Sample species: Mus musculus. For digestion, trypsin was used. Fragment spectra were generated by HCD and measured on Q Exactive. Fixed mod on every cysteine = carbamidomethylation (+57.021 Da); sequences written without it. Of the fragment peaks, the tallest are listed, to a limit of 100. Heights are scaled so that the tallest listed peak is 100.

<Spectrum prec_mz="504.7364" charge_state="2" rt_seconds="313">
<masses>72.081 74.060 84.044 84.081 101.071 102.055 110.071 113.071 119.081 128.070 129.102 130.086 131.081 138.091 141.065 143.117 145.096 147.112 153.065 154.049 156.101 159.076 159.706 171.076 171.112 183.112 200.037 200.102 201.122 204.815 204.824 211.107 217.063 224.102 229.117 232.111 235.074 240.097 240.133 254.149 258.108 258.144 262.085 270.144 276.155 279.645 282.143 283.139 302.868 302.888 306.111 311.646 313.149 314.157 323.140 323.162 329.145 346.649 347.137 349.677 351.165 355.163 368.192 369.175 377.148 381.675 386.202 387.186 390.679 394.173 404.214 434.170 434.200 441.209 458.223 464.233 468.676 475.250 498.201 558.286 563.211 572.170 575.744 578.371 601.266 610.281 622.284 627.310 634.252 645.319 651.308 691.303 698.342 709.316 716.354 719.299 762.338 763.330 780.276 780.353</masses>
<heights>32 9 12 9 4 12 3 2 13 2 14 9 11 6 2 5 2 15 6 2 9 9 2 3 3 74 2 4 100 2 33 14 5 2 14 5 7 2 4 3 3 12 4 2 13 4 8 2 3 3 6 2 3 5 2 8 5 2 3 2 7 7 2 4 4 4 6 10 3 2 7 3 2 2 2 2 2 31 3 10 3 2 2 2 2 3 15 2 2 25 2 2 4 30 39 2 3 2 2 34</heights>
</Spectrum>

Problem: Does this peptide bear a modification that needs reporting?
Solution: Yes. Present: oxidation on M5.

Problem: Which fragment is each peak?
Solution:
| m/z | ion |
|---|---|
| 147.112 | y1 +K |
| 276.155 | y2 +E |
| 404.214 | y3 +Q |
| 475.250 | y4 +A |
| 622.284 | y5 +M(ox) |
| 311.646 | y5^2+ |
| 709.316 | y6 +S |
| 355.163 | y6^2+ |
| 780.353 | y7 +A |
| 390.679 | y7^2+ |
| 229.117 | b2 +EV |
| 387.186 | b4 +AS |
| 129.102 | y1-H2O |
| 130.086 | y1-NH3 |
| 258.144 | y2-H2O |
| 386.202 | y3-H2O |
| 458.223 | y4-NH3 |
| 558.286 | y5-CH4SO |
| 279.645 | y5-CH4SO^2+ |
| 645.319 | y6-CH4SO |
| 691.303 | y6-H2O |
| 323.162 | y6-CH4SO^2+ |
| 346.649 | y6-NH3^2+ |
| 716.354 | y7-CH4SO |
| 762.338 | y7-H2O |
| 763.330 | y7-NH3 |
| 381.675 | y7-H2O^2+ |
| 211.107 | b2-H2O |
| 282.143 | b3-H2O |
| 369.175 | b4-H2O |
| 102.055 | a1 |
| 201.122 | a2 |
| 131.081 | int. AS-CO |
| 141.065 | int. AS-H2O |
| 143.117 | int. VA-CO |
| 159.076 | int. AS |
| 171.112 | int. VA |
| 200.102 | int. AQ |
| 217.063 | int. SM(ox)-H2O |
| 235.074 | int. SM(ox) |
| 240.097 | int. QE-H2O |
| 258.108 | int. QE |
| 306.111 | int. ASM(ox) |
| 329.145 | int. AQE |
| 347.137 | int. M(ox)AQ |
| 377.148 | int. ASM(ox)A |
| 434.170 | int. SM(ox)AQ |
| 72.081 | V immonium |
| 84.044 | E-H2O immonium |
| 84.081 | K-NH3 immonium |
| 101.071 | Q immonium |

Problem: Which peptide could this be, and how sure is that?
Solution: EVASM(ox)AQEK
Confidence in the match: very strong, 99%

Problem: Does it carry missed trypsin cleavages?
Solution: Zero.

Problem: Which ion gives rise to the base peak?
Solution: The ion a2 accounts for m/z 201.122: the first 2 residues (EV), charge 1+, minus CO.

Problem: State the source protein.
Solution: 2-oxoisovalerate dehydrogenase subunit beta, mitochondrial (Bckdhb, Q6P3A8), residues 284 to 292.

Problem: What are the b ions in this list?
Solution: b2 and b4.